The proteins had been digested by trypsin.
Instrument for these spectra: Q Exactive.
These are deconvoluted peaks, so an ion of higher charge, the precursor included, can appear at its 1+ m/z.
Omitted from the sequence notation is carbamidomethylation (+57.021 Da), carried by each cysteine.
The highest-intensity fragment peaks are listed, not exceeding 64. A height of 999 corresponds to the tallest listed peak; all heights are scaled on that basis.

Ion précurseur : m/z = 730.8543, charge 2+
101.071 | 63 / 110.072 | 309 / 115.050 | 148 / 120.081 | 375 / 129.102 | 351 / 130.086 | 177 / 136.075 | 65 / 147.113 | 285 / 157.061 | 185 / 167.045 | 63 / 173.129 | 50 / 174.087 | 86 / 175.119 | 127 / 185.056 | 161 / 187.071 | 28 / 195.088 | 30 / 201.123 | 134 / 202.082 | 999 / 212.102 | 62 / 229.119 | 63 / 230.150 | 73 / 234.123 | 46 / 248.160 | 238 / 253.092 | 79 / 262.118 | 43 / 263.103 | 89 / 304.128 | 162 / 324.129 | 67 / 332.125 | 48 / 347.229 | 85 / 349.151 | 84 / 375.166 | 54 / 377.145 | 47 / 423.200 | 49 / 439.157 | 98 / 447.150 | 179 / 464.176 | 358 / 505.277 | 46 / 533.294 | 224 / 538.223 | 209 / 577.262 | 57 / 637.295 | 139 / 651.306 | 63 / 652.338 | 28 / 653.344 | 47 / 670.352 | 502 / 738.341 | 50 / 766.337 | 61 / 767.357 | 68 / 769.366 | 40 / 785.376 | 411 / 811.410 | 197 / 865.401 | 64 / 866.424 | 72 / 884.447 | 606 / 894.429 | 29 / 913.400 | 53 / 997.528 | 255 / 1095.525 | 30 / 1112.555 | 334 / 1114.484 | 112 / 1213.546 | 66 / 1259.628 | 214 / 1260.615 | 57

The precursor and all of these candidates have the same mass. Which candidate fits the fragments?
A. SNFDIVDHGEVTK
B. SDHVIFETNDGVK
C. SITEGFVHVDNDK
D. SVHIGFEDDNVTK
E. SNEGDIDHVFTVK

Choice A, SNFDIVDHGEVTK. Matched b and y ion counts: 16 for A, 1 for B, 2 for C, 5 for D and 5 for E.

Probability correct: 0.99
Ions assigned: [(202.082, "b2"), (884.447, "y8"), (670.352, "y6"), (785.376, "y7"), (120.081, "imm(F)"), (464.176, "b4"), (129.102, "y1-H2O"), (1112.555, "y10"), (110.072, "imm(H)"), (147.113, "y1"), (997.528, "y9"), (248.160, "y2"), (533.294, "y5"), (1259.628, "y11"), (447.150, "b4-NH3"), (130.086, "y1-NH3"), (185.056, "b2-NH3"), (201.123, "internal VT"), (1114.484, "b10"), (439.157, "internal DHGE"), (263.103, "internal FD"), (174.087, "a2"), (347.229, "y3"), (349.151, "b3"), (253.092, "internal DH"), (230.150, "y2-H2O"), (324.129, "internal HGE"), (1213.546, "b11"), (229.119, "internal DI"), (577.262, "b5"), (173.129, "internal VT-CO"), (423.200, "internal HGEV"), (332.125, "b3-NH3"), (377.145, "internal NFD"), (234.123, "internal NF-CO"), (262.118, "internal NF"), (195.088, "internal HG"), (1095.525, "y10-NH3"), (652.338, "y6-H2O"), (187.071, "internal GE")]